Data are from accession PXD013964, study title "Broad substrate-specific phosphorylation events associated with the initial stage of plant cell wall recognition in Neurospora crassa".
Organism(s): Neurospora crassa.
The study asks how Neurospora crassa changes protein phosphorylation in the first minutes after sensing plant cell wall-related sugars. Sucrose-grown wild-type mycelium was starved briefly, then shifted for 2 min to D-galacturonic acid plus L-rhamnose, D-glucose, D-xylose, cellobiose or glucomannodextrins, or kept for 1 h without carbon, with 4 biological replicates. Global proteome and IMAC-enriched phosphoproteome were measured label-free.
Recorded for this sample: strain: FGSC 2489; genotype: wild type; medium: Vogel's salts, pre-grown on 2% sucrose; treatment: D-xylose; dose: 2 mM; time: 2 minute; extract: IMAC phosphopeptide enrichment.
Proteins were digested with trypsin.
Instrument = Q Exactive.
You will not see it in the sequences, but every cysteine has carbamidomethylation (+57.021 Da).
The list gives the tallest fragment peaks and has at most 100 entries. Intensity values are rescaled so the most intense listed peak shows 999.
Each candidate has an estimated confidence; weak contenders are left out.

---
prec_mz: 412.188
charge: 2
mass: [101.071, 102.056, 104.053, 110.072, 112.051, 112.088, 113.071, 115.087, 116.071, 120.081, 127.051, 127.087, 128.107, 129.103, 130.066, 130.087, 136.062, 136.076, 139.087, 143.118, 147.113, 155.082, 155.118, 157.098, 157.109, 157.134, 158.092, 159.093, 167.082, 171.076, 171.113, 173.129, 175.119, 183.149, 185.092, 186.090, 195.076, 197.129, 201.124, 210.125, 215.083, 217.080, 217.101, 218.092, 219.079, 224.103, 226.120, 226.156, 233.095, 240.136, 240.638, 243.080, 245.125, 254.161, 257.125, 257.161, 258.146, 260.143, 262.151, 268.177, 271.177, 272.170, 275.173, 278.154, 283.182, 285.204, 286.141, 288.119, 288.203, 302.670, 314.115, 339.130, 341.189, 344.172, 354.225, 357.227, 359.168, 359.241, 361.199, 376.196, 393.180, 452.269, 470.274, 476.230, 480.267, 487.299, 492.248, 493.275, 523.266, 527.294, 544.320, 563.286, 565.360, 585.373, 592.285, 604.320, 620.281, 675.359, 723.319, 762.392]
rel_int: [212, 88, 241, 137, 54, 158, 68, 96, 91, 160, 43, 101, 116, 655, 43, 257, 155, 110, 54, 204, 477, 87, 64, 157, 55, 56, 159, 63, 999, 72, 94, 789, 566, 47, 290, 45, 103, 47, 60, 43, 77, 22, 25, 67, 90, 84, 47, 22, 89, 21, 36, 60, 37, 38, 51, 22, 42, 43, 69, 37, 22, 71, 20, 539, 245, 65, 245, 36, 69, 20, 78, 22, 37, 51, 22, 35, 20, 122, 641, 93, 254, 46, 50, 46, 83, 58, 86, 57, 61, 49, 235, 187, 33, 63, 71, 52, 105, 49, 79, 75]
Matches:
1) EMAVDMK (confident, 99%)
Intensity explained: 24%; Bond coverage: 5 of 6; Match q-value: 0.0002; Source protein: Woronin body major protein (hex-1, P87252); Taxon: Neurospora crassa; Order not shown by the fragments: E1-M2
What each peak is: y1 147.113, y2 278.154, y3 393.180, y4 492.248, y5 563.286, y1-18 129.103, y1-17 130.087, y2-18 260.143, b2-18 243.080, b3-18 314.115, a1 102.056, a2 233.095, immonium M 104.053